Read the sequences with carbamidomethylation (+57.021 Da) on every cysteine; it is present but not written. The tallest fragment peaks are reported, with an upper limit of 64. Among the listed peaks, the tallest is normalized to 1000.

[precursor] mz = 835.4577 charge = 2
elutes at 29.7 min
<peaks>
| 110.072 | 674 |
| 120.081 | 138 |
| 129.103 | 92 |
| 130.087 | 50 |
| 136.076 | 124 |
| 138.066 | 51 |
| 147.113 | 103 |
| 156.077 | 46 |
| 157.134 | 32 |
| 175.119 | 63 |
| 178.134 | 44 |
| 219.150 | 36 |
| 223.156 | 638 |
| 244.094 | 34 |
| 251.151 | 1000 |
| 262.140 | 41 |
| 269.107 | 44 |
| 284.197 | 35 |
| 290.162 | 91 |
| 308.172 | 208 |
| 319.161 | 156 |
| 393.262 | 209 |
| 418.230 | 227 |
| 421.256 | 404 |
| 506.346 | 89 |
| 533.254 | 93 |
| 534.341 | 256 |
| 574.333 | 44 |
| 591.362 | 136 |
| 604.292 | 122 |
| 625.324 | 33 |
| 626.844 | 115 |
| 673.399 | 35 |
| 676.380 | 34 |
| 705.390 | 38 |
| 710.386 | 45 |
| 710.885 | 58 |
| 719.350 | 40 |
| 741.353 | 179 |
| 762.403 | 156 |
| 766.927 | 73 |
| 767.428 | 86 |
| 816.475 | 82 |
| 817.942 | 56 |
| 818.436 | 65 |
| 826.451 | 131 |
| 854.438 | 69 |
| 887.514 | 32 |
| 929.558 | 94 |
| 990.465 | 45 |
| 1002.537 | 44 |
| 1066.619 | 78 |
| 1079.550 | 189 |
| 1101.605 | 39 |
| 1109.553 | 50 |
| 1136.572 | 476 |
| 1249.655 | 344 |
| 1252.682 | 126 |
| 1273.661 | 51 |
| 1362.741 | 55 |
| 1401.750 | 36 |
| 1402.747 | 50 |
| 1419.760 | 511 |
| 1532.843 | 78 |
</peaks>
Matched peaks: 147.113 y1 +K, 262.140 y2 +D, 319.161 y3 +G, 418.230 y4 +V, 533.254 y5 +D, 604.292 y6 +A, 741.353 y7 +H, 854.438 y8 +L, 1079.550 y10 +PQ, 1136.572 y11 +G, 1249.655 y12 +L, 1362.741 y13 +I, 1419.760 y14 +G, 710.386 y14++, 1532.843 y15 +L, 766.927 y15++, 251.151 b2 +HL, 308.172 b3 +G, 421.256 b4 +I, 534.341 b5 +L, 591.362 b6 +G, 816.475 b8 +PQ, 929.558 b9 +L, 1066.619 b10 +H, 1252.682 b12 +AD, 626.844 b12++, 676.380 b13++ +V, 762.403 b15++ +GD, 129.103 y1-H2O, 130.087 y1-NH3, 1401.750 y14-H2O, 1402.747 y14-NH3, 290.162 b3-H2O, 223.156 a2, 393.262 a4, 506.346 a5, 826.451 prec-H2O++, 284.197 int. LGI, 110.072 immonium H, 710.885 y14++ iso1, 767.428 y15++ iso1
Peptide: HLGILGPQLHADVGDK
Certainty: 0.99
Modifications: none | Molecular formula: C74H120N22O22 | Monoisotopic mass: 1668.8948 Da | Backbone bonds with an ion: 14 of 15 | From protein: Ceruloplasmin (CP, P00450) | Residues: 804-819

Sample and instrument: The sample originates from Homo sapiens. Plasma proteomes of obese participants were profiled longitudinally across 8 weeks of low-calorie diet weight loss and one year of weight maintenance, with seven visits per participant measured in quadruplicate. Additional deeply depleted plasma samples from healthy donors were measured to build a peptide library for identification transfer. The sample: material: blood plasma. Ions fragmented via HCD.